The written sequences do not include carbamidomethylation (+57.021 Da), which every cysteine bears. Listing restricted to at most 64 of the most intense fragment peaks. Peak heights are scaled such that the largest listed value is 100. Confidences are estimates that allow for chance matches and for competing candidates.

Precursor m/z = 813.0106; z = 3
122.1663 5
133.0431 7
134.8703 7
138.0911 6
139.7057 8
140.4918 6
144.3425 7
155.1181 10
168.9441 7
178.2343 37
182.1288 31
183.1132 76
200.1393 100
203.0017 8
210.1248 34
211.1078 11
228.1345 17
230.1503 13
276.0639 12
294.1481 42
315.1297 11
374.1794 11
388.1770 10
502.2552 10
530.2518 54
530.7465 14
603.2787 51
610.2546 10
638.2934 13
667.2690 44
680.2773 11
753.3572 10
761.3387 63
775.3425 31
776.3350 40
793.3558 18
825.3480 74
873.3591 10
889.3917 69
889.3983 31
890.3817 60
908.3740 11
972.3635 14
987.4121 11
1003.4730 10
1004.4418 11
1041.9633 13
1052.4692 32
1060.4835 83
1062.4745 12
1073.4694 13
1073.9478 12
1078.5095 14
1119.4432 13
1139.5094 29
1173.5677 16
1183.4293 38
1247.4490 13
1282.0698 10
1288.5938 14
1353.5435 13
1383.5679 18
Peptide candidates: {"QVAENNHNLGIDCM[Oxidation]GTGSNDM[Oxidation]K": "very likely"}
Modifications: oxidation on M14 and oxidation on M21; Chemical formula: C94H153N31O39S3; Theoretical neutral mass: 2436.0104 Da; Precursor error: -0.2 ppm; Bond coverage: 8 of 21; Protein's organism: Trichoplusia ni; Neutral mass: 2436.010 Da
Explained peaks:
| m/z | ion |
|---|---|
| 133.0431 | C(cam) immonium |
| 200.1393 | a2 |
| 210.1248 | b2-H2O |
| 211.1078 | b2-NH3 |
| 228.1345 | b2 |
| 230.1503 | y2-CH4SO |
| 276.0639 | int(DC) |
| 294.1481 | y2 |
| 315.1297 | int(AEN) |
| 388.1770 | b7-H2O^2 |
| 530.2518 | b10-H2O^2 |
| 530.7465 | b10-NH3^2 |
| 610.2546 | y5 |
| 638.2934 | b6-H2O |
| 667.2690 | y6 |
| 761.3387 | y8-CH4SO |
| 775.3425 | b7-H2O |
| 776.3350 | b7-NH3 |
| 793.3558 | b7 |
| 825.3480 | y8 |
| 889.3917 | b8-H2O |
| 890.3817 | b8-NH3 |
| 908.3740 | y9-CH4SO |
| 972.3635 | y9 |
| 1003.4730 | b9-NH3 |
| 1060.4835 | b10-NH3 |
| 1173.5677 | b11-NH3 |
| 1183.4293 | y11-CH4SO |
| 1247.4490 | y11 |
| 1288.5938 | b12-NH3 |
| 1353.5435 | y13-CH4SO |

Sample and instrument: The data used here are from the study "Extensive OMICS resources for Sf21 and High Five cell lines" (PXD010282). The study's record names Spodoptera frugiperda and Trichoplusia ni. Experimental condition: strain: High Five; material: cells; extract: tryptic peptides, high pH reversed-phase prefractionated; method: MaxQuant Andromeda peak list, HCD FTMS. For digestion, trypsin was used. Charge deconvolution was applied to those fragments whose charge was readable.